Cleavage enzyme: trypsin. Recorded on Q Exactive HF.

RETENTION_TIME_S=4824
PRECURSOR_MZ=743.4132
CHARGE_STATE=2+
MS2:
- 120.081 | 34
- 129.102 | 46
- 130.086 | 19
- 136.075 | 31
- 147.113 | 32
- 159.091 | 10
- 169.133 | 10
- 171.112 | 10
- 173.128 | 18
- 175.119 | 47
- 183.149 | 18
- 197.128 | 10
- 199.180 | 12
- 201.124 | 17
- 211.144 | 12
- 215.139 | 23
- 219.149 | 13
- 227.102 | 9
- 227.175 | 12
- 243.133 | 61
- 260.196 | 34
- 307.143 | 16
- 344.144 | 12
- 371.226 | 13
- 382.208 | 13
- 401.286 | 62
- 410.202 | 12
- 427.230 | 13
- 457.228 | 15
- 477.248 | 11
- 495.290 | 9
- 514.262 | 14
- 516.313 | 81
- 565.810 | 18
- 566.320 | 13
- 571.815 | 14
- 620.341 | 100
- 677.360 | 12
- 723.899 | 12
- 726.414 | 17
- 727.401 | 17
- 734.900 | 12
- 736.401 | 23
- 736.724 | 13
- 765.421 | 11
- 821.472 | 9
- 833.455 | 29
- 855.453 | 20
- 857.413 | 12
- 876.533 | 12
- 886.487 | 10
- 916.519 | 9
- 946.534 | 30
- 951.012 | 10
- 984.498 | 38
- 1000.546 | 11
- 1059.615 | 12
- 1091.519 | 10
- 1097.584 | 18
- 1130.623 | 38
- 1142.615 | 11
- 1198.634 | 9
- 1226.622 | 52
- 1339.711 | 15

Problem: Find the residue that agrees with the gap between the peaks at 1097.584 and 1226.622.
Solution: The difference is 129.038, which corresponds to glutamate (E), residue mass 129.043.

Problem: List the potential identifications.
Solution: RLEDVIEELELK
Confidence in the match: 99%

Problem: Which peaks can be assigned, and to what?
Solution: 147.11 [y1+], 260.20 [y2+], 514.26 [b4+], 726.41 [b6+], 855.45 [b7+], 984.50 [b8+], 1097.58 [b9+], 1226.62 [b10+], 1339.71 [b11+], 129.10 [y1-H2O+], 130.09 [y1-NH3+], 371.23 [y3-H2O+], 382.21 [b3-NH3+], 1198.63 [a10+], 734.90 [prec-NH3++], 344.14 [internal EDV], 457.23 [internal LEDV]

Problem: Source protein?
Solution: Uncharacterized protein (A0A7M7IPD2), residues 1351 to 1362; it is shared, with other genes numbering 8.

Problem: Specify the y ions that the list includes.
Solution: y1 and y2.